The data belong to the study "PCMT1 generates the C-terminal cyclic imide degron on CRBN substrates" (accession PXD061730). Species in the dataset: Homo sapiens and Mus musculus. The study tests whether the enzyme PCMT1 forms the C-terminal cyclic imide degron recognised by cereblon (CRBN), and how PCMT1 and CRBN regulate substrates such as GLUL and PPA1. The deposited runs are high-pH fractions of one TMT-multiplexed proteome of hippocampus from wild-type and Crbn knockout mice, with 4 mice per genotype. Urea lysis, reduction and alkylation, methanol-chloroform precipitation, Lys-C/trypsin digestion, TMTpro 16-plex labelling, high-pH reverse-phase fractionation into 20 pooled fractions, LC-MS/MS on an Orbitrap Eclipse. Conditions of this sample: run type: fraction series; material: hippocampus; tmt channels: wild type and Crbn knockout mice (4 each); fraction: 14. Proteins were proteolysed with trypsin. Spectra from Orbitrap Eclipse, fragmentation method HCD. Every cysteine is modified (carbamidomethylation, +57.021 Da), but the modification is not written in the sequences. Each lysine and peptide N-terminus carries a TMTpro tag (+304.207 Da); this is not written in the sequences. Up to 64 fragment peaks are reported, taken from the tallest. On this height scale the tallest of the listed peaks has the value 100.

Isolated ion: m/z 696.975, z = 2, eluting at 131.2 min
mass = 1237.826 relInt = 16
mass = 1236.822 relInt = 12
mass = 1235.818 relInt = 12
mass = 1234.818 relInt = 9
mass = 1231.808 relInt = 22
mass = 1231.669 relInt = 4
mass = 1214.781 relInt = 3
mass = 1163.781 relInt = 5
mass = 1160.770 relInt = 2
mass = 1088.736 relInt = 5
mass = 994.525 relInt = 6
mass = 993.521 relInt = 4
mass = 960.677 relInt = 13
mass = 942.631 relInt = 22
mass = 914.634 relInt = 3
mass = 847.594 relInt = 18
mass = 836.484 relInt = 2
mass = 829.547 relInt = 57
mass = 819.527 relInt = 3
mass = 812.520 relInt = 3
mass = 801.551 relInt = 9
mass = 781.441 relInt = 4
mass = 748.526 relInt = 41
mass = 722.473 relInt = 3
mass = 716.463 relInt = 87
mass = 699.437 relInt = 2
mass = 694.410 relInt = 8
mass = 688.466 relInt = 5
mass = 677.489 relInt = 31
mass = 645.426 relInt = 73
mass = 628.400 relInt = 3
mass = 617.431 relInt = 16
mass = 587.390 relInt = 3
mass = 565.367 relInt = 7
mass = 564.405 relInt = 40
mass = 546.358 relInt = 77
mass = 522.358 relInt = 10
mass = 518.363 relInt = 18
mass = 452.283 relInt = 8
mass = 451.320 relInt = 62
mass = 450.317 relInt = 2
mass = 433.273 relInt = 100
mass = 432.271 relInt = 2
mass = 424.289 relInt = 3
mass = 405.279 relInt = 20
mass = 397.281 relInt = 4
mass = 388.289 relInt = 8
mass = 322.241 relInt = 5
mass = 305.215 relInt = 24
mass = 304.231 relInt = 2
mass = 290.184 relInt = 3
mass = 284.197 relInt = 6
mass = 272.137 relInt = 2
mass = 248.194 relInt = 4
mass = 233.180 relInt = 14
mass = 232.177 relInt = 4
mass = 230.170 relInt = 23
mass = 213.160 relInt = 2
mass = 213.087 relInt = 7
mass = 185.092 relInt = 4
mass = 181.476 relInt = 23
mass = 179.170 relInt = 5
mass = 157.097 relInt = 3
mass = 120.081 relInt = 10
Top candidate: QLVALLK 85%; or QLVAILK 15%
Modified residues: only the fixed ones
Monoisotopic mass: 1391.9361 Da
Matched intensity: 73%
Bonds covered: 6 of 6
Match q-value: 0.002
Stretches of unproven order: none
Ions assigned (top candidate):
213.16 → LV internal
284.20 → LVA internal
305.22 → whole tag
397.28 → LVAL internal
405.28 → a1
433.27 → b1
451.32 → y1
518.36 → a2
546.36 → b2
564.41 → y2
617.43 → a3
628.40 → b3-NH3
645.43 → b3
677.49 → y3
688.47 → prec-NH3^2
699.44 → b4-NH3
716.46 → b4
748.53 → y4
801.55 → a5
812.52 → b5-NH3
829.55 → b5
847.59 → y5
914.63 → a6
942.63 → b6
960.68 → y6